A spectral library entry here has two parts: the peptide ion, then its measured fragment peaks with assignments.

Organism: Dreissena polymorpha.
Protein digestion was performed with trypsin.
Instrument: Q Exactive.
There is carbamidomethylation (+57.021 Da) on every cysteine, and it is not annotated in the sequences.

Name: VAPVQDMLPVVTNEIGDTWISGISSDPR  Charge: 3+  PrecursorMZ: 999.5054
216.098, 38 = TN internal
228.134, 44 = VQ internal
244.092, 46 = QD internal
255.146, 38 = y(2)-NH3
272.172, 1000 = y(2)
288.203, 48
325.187, 95 = PVQ internal
345.139, 33 = TNE internal
397.244, 17 = PVVT internal
440.213, 110 = PVQD internal
442.276, 58
555.360, 40
561.263, 97 = y(5)
571.256, 61 = PVQDM internal
640.330, 81 = PVVTNE internal
662.333, 40
666.322, 19
684.344, 106
685.339, 37
731.371, 92 = y(7)
741.356, 48 = b(7)
753.410, 36
755.378, 51
818.399, 204 = y(8)
854.443, 138 = b(8)
880.448, 36
925.460, 36
931.483, 132 = y(9)
1050.574, 55 = b(10)
1117.563, 60 = y(10)
1149.626, 32 = b(11)
1150.605, 29
1156.686, 63
1218.604, 41 = y(11)
1298.755, 17
1333.626, 28 = y(12)
1373.647, 18 = y(13)-NH3
1390.660, 138 = y(13)
1503.739, 18 = y(14)
1528.845, 33
Confidence in the match: 0.99

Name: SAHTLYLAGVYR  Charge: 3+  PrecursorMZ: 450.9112
110.071, 239 = Imm-H
118.032, 812
120.081, 196
129.102, 420
130.065, 133
130.086, 149
132.081, 277
136.076, 788 = Imm-Y
147.113, 247
158.092, 90 = y(1)-NH3
159.091, 1000
170.060, 159
175.119, 335 = y(1)
199.180, 486
206.092, 87
213.086, 104
227.176, 136
260.197, 278
296.136, 103 = b(3)
321.155, 276 = y(2)-NH3
326.171, 97
333.191, 171
338.182, 300 = y(2)
379.172, 134 = b(4)-H2O
397.182, 166 = b(4)
437.252, 123 = y(3)
472.276, 267
482.271, 82 = a(5)
492.254, 284 = b(5)-H2O
494.272, 929 = y(4)
510.265, 305 = b(5)
565.309, 818 = y(5)
645.335, 89 = a(6)
655.317, 136 = b(6)-H2O
673.330, 250 = b(6)
674.373, 326
678.392, 106 = y(6)
713.253, 170
765.284, 457
767.278, 83
Confidence in the match: 0.99

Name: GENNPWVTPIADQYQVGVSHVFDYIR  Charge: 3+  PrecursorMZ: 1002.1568
229.094, 134 = NN internal
256.145, 248 = PW-CO internal
284.140, 499 = PW internal
301.114, 100 = b(3)
383.208, 244 = PWV internal
397.207, 151 = PIAD internal
415.156, 125 = b(4)
451.267, 413 = y(3)
484.256, 127 = PWVT internal
495.185, 159 = b(5)-NH3
566.296, 114 = y(4)
636.238, 198
653.268, 129
681.252, 117
713.362, 328 = y(5)
780.330, 144 = b(7)-NH3
797.356, 119 = b(7)
812.432, 193 = y(6)
948.969, 115 = y(16) 2+
949.489, 306 = y(7)
1036.520, 578 = y(8)
1045.518, 100 = y(18)-NH3 2+
1054.035, 397 = y(18) 2+
1054.535, 561 = y(18) 2+ iso1
1104.562, 203 = y(19) 2+
1105.062, 320 = y(19) 2+ iso1
1105.544, 198
1135.596, 139 = y(9)
1184.650, 113
1192.611, 1000 = y(10)
1291.679, 535 = y(11)
1402.721, 118 = y(12)-NH3
1419.742, 320 = y(12)
1582.809, 284 = y(13)
1710.866, 153 = y(14)
1711.848, 94
1825.895, 133 = y(15)
1826.875, 123
1896.923, 126 = y(16)
2107.066, 120 = y(18)
Confidence in the match: 0.99